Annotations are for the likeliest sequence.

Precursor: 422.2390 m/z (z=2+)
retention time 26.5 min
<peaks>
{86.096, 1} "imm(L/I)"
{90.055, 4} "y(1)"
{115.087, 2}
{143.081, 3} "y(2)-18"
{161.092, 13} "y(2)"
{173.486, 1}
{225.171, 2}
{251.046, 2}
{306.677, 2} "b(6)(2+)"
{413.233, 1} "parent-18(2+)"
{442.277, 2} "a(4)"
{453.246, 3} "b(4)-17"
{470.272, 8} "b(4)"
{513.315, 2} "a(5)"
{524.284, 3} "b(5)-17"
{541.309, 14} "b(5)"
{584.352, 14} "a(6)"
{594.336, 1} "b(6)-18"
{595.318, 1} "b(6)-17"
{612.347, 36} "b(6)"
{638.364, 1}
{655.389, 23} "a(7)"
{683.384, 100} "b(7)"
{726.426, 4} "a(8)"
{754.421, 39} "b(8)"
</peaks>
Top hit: RLAEAAAAA
Conf.: about even, 50%
Runners-up: RELAAAAAA - less likely, 30%; KQAAAAAAAA - less likely, 10%; EIARAAAAA - less likely, 5%

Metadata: In terms of species, the sample is from Homo sapiens. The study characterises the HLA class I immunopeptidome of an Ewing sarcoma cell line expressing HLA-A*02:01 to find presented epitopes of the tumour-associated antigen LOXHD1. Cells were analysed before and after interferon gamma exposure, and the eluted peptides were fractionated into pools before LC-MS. The sample: run type: fraction series; strain: SK-N-MC expressing HLA-A*02:01; material: cells; health: Ewing sarcoma; treatment: untreated; extract: HLA class I peptides (bb7.2 immunoprecipitation); fraction: 9. The spectra come from peptides that were not subjected to protease digestion. Measured on Orbitrap Fusion.